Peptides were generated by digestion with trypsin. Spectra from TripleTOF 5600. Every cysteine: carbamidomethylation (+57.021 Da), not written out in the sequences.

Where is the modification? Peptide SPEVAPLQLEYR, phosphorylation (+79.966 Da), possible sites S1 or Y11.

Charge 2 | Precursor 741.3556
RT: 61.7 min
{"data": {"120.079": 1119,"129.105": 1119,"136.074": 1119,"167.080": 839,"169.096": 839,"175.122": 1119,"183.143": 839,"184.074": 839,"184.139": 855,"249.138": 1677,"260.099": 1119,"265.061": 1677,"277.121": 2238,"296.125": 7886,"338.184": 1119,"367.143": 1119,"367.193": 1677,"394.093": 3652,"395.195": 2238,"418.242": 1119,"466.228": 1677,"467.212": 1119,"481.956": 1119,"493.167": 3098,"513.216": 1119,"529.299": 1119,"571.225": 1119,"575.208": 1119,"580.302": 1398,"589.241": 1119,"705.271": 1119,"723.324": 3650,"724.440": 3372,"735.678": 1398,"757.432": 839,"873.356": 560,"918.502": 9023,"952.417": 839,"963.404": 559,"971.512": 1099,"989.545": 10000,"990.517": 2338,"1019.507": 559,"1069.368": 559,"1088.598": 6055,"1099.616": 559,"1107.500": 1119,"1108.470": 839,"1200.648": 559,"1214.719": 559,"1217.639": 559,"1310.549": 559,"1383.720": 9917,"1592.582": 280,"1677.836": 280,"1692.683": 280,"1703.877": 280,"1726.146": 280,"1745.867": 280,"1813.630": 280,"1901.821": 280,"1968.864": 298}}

S(+79.97)PEVAPLQLEYR, with S1 as the site. The assignment to S1 agrees with b4 at 493.167, y8 at 989.545 and y9 at 1088.598, while the assignment to Y11 does not.

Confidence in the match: confident, 99%
What each peak is:
| m/z | ion |
|---|---|
| 175.122 | y1 |
| 338.184 | y2 |
| 580.302 | y4 |
| 918.502 | y7 |
| 989.545 | y8 |
| 1088.598 | y9 |
| 1217.639 | y10 |
| 265.061 | b2 |
| 493.167 | b4 |
| 971.512 | y8-18 |
| 1200.648 | y10-17 |
| 167.080 | b2-98 |
| 296.125 | b3-98 |
| 395.195 | b4-98 |
| 466.228 | b5-98 |
| 169.096 | int(AP) |
| 136.074 | immonium Y |